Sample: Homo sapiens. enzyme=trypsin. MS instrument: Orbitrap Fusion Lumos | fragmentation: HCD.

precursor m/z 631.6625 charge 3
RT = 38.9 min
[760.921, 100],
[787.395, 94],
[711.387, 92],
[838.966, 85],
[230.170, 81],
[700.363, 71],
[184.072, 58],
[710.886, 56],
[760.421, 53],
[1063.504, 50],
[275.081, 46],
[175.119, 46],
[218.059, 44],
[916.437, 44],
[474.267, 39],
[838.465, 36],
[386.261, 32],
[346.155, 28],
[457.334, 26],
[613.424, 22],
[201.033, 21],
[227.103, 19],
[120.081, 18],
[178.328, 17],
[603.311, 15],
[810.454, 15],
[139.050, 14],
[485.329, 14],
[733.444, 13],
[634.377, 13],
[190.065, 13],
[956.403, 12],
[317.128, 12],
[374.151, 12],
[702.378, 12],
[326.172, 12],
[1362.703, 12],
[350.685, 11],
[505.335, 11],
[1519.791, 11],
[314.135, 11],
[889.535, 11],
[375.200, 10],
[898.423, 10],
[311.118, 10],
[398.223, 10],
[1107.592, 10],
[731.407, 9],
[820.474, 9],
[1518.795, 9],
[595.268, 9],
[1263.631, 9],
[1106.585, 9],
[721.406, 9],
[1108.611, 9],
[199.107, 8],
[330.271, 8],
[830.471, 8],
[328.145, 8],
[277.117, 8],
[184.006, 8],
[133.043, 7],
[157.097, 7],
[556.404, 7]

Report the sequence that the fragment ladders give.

The precursor at m/z 631.6625 with charge 3+ has a neutral mass of 1891.966 Da.

y-ion ladder, read starting at the C-terminus, from H2O plus a proton (19.018):
y1 175.119: +156.101 = R
y3 375.200: +200.081 = a gap (could be A + E, in either order)
y4 474.267: +99.067 = V
y5 603.311: +129.044 = E
y6 700.363: +97.052 = P
y7 787.395: +87.032 = S
y8 916.437: +129.042 = E
y9 1063.504: +147.067 = F
Delta (MH+ - last y): 829.47 = a stretch that the mass alone does not identify

Series: b; read from: N-terminus; start: a proton (1.007):
b2 218.059: +217.052 = a gap (could be C(+57.02) + G, in either order)
b3 275.081: +57.022 = G
b4 374.151: +99.070 = V
b6 830.471: +456.320 = a gap (could be K(+229.16) + V, in either order)
b8 1106.585: +276.114 = a gap (could be E + F, in either order)
b 1518.795: +412.210 = a stretch that the mass alone does not identify
Remainder from the last b ion to MH+ minus water: 356.17 = a stretch that the mass alone does not identify

That gives [gap 217.052]GV[gap 456.320]FESPEV[gap 200.081]R; these steps do not settle the rest.

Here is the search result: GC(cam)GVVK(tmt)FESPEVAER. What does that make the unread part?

217.052 = GC(cam) (calculated 217.052)
456.320 = VK(tmt) (calculated 456.326)
200.081 = AE (calculated 200.080)
The whole peptide comes to 1891.966 Da, against 1891.966 measured.

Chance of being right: 0.99
Ions assigned:
787.40  y7
711.39  y10^2 M+1
230.17  whole tag
700.36  y6
710.89  y10^2
760.42  y11^2
1063.50  y9
275.08  b3
175.12  y1
218.06  b2
916.44  y8
474.27  y4
838.47  y13^2
346.16  a4
457.33  int. VK(tmt)
613.42  int. GVVK(tmt)
227.10  int. PE
120.08  Imm-F
603.31  y5
733.44  int. VK(tmt)FE
634.38  int. K(tmt)FE
190.07  a2
317.13  int. C(cam)GV
374.15  b4
702.38  y10-NH3^2
326.17  int. PEV
350.69  y6^2
505.34  int. K(tmt)F
1519.79  b12 M+1
314.14  int. ESP
375.20  y3
898.42  y8-H2O
1107.59  b8 M+1
1518.80  b12
1106.59  b8
721.41  int. K(tmt)FES
199.11  int. PE-CO
830.47  b6
277.12  int. FE
133.04  Imm-C(cam)
157.10  int. GV
556.40  int. VVK(tmt)